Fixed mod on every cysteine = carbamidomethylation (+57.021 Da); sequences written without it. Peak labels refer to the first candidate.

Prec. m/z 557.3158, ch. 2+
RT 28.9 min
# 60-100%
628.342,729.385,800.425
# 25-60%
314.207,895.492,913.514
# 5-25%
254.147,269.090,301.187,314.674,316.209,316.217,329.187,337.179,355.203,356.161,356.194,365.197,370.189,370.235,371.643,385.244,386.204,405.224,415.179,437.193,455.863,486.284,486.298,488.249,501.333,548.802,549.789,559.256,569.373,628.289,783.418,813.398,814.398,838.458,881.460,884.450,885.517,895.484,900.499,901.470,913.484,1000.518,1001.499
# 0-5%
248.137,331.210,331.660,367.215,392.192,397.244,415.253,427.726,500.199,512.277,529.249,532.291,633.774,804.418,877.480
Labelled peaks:
- y5, 628.342
- y5^2, 314.674
- y6 +T, 729.385
- y6^2, 365.197
- y7 +A, 800.425
- y8 +L, 913.514
- b3 +SLL, 314.207
- b4 +A, 385.244
- y6-H2O^2, 356.194
- y8-H2O, 895.492
- precursor-NH3^2, 548.802
Peptide: SLLATPEQVR (90%)
Modified residues: none | Calculated monoisotopic mass: 1112.6190 Da | Share of listed intensity explained: 53% | Bond coverage: 4 of 9 | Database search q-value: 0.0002 | Protein match: Uncharacterized protein (CCNA_00877, A0A0H3C4U2) | Residues: 189-198

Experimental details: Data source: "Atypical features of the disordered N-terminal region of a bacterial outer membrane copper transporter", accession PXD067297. This sample is of Caulobacter vibrioides NA1000 origin. Sample details: strain: NA1000; medium: PYE. Digestion: trypsin. The mass spectrometer used for acquisition was timsTOF Pro.